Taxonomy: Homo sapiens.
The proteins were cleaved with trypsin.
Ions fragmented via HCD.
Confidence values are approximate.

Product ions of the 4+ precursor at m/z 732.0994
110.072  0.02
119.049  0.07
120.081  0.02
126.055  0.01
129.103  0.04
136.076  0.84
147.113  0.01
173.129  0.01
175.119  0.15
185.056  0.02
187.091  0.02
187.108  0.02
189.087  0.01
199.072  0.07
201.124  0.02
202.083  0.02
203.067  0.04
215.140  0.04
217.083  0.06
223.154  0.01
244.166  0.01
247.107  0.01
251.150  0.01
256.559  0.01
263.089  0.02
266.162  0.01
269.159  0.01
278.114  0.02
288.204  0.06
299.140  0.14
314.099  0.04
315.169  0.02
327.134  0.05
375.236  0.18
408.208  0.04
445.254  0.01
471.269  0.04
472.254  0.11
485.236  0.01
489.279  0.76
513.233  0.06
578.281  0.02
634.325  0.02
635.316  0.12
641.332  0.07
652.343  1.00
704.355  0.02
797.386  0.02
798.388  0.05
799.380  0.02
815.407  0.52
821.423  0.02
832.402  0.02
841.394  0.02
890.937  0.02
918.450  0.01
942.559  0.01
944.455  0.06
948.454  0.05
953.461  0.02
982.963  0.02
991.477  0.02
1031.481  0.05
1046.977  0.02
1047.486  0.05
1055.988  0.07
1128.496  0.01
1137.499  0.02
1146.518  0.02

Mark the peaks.
175.119,y1 +R
288.204,y2 +L
375.236,y3 +S
489.279,y4 +N
652.343,y5 +Y
815.407,y6 +Y
408.208,y6^2
944.455,y7 +E
1031.481,y8 +S
1146.518,y9 +D
263.089,b2 +MM
513.233,b4 +LH
641.332,b5 +K
797.386,b13^2
1055.988,b18^2
471.269,y4-H2O
472.254,y4-NH3
635.316,y5-NH3
798.388,y6-NH3
1128.496,y9-H2O
1046.977,b18-H2O^2
485.236,a4
173.129,int SL-CO
185.056,int DS-H2O
187.108,int SV
189.087,int ES-CO
199.072,int ES-H2O
201.124,int SL
202.083,int NS
203.067,int DS
215.140,int IT
217.083,int ES
251.150,int LH
266.162,int HK
278.114,int YN
299.140,int YY-CO
315.169,int NSL
327.134,int YY
110.072,imm. H
136.076,imm. Y

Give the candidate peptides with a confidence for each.
MMLHKPITLHDM[+15.9949]ESVDSEYYNSLR
Confidence in the match: 0.99
Also possible: nothing close

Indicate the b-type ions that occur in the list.
b2, b4, b5, b13 and b18.

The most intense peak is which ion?
That's y5 at m/z 652.343, in other words the last 5 residues (YNSLR), charge 1+.

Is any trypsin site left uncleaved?
It has none.